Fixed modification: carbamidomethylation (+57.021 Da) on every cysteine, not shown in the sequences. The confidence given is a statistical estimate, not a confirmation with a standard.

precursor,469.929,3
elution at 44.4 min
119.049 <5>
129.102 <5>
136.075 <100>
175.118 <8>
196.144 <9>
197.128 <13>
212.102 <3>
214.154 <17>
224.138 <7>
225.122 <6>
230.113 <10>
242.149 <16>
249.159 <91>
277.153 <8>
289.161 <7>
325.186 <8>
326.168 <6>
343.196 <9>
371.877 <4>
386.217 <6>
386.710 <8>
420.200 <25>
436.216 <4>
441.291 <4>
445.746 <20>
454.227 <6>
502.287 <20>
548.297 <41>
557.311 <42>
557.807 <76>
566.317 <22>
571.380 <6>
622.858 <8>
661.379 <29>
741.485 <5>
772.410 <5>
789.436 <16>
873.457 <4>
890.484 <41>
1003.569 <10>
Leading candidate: YIQLTQLKMNR
ID confidence: 0.99
Mods: none | Chemical formula: C62H106N18O17S | Share of listed intensity explained: 88% | Observed mass: 1406.765 Da | Stretches of unproven order: none
Peak assignments:
  136.075 imm(Y)
  249.159 a2
  557.807 y9-NH3^2
  557.311 y9-H2O^2
  890.484 y7
  548.297 y4
  661.379 y5
  420.200 y3
  566.317 y9^2
  445.746 y7^2
  502.287 y8^2
  214.154 IQ-CO internal
  789.436 y6
  242.149 IQ internal
  1003.569 y8
  230.113 TQ internal
  343.196 QLT internal
  325.186 QLT-H2O internal
  622.858 y10^2
  277.153 b2
  386.710 y6-NH3^2
  175.118 y1
  289.161 y2
  772.410 y6-NH3
  873.457 y7-NH3
  212.102 TQ-H2O internal

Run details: Species: Homo sapiens. Peptides were generated by digestion with trypsin. Fragmentation: HCD.